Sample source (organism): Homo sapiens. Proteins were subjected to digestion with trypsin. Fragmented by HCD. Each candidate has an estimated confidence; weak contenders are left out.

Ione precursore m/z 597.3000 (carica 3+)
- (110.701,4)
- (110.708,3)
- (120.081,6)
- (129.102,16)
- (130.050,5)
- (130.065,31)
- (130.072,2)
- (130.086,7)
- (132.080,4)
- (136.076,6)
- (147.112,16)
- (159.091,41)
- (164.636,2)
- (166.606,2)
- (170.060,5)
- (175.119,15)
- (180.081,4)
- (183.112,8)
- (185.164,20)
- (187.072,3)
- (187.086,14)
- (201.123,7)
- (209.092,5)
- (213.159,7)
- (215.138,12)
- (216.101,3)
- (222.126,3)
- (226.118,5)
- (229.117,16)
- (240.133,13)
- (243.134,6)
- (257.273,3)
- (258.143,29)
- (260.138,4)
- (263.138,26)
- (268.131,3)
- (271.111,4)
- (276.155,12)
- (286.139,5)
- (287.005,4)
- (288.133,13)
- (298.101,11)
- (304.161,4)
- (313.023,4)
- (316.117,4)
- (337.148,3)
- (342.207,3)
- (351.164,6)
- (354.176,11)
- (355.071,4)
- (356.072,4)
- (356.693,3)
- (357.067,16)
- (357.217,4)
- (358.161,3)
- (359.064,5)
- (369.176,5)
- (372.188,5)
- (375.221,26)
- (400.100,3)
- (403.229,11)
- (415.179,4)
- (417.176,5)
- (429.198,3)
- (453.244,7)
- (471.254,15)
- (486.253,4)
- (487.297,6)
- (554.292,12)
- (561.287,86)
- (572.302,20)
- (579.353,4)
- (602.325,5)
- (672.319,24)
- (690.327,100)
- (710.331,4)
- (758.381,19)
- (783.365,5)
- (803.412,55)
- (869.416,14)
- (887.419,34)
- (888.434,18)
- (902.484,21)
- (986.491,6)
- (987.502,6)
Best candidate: NKEVTWEVLEGEVEK as its M+1 isotope [good]
Bond coverage: 11 of 14 | Order not fixed by the main ion series: N1-E3, G11-E12
Labelled peaks:
y1-H2O: 129.102
y1-NH3: 130.086
y1: 147.112
imm W: 159.091
internal-VT-H2O: 183.112
internal-VL-CO: 185.164
internal-EG: 187.072
internal-VT: 201.123
internal-VL: 213.159
internal-LE-CO: 215.138
b2-NH3: 226.118
internal-EV: 229.117
internal-LE: 243.134
y2-H2O: 258.143
internal-TW-CO: 260.138
y2: 276.155
internal-GEV: 286.139
internal-TW: 288.133
b3-H2O: 354.176
internal-EVE: 358.161
b3: 372.188
y3: 375.221
internal-EGEV: 415.179
internal-TWE: 417.176
internal-LEGE: 429.198
b4-H2O: 453.244
b4: 471.254
y4-H2O: 486.253
b5-H2O: 554.292
y5: 561.287
b5: 572.302
y6-H2O: 672.319
y6: 690.327
b6: 758.381
y7: 803.412
b7-H2O: 869.416
b7: 887.419
y8: 902.484
b8: 986.491
b8 isotope: 987.502